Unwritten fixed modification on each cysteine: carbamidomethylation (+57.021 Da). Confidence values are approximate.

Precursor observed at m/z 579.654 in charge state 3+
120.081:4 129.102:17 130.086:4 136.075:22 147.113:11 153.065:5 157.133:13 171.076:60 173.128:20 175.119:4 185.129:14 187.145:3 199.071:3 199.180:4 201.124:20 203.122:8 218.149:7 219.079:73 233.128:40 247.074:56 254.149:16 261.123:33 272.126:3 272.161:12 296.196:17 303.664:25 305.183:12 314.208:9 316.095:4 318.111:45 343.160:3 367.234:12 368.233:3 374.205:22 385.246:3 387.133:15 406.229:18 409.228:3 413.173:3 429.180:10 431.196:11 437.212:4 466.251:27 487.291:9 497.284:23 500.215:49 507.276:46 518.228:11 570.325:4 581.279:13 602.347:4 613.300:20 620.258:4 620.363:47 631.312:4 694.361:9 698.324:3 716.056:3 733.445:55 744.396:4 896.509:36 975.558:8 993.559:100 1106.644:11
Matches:
1. DMALSILPYLLTTSAK (firm)
Molecular formula: C79H133N17O24S
Explained intensity: 75%
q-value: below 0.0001
Protein: Threonine synthase (IGS65_007990, A0AAX1K1Z2)
Residues: 113-128
Observed mass: 1735.940 Da
Identified fragments:
147.113 y(1)
218.149 y(2)
305.183 y(3)
406.229 y(4)
507.276 y(5)
620.363 y(6)
733.445 y(7)
896.509 y(8)
993.559 y(9)
497.284 y(9)++
1106.644 y(10)
247.074 b(2)
318.111 b(3)
431.196 b(4)
518.228 b(5)
631.312 b(6)
744.396 b(7)
129.102 y(1)-H2O
130.086 y(1)-NH3
201.124 y(2)-NH3
602.347 y(6)-H2O
975.558 y(9)-H2O
500.215 b(5)-H2O
613.300 b(6)-H2O
219.079 a(2)
233.128 int PY-CO
254.149 int ALS-H2O
261.123 int PY
272.161 int ALS
296.196 int LSI-H2O
314.208 int LSI
374.205 int LPY
385.246 int ALSI
487.291 int ILPY
136.075 imm(Y)
Looks chimeric with: ALHDNFSIKEGLMTTIHAYTGDQMVLDGPHR (6+), giving y(1) 175.119, b(2) 185.129, y(3) 409.228, b(4) 437.212, y(4) 466.251, y(5) 581.279, y(6) 694.361, b(6) 698.324

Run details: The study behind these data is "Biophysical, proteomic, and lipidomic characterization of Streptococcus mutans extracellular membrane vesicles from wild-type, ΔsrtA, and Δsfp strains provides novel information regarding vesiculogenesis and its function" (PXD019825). Species: Streptococcus mutans serotype C. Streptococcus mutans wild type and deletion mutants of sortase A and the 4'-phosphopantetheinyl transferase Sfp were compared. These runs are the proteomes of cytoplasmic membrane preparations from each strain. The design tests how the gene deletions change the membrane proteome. Conditions of this sample: material: cytoplasmic membrane; medium: Terleckyj defined medium; genotype: wild type. Enzyme used for proteolysis: trypsin. Acquisition instrument: Q Exactive HF.